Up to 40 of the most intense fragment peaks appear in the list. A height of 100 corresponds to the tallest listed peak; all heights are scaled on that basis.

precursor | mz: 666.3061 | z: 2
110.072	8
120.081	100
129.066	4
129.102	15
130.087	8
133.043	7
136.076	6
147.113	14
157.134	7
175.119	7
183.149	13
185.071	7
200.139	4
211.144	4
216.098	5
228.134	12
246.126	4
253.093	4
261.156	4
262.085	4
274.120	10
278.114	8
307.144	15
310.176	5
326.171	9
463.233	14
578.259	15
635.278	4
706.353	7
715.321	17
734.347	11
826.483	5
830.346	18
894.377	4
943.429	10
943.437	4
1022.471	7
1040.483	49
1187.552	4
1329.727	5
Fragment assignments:
147.113 y1
307.144 y2
463.233 y4
578.259 y5
715.321 y6
830.346 y7
943.429 y8
1040.483 y9
1187.552 y10
129.102 y1-H2O
130.087 y1-NH3
1022.471 y9-H2O
274.120 b3-H2O
183.149 internal-PL-CO
211.144 internal-PL
253.093 internal-DH
326.171 internal-PLD
635.278 internal-PLDHDG
110.072 Imm-H
120.081 Imm-F
133.043 Imm-C(cam)
Match: GSFPLDHDGVC[Carbamidomethyl]K [firm]
Mods: carbamidomethylation on C11; Molecular formula: C57H86N16O19S; Calculated mass: 1330.5976 Da; Precursor error: +0.0 ppm; Explained intensity: 75%; Species: Spodoptera frugiperda; Order taken from the database: G1-S2, G9-V10

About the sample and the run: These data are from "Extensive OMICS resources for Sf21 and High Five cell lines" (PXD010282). The study's record names Spodoptera frugiperda and Trichoplusia ni. enzyme=trypsin. The software merged each recognised isotope cluster into one peak at charge 1.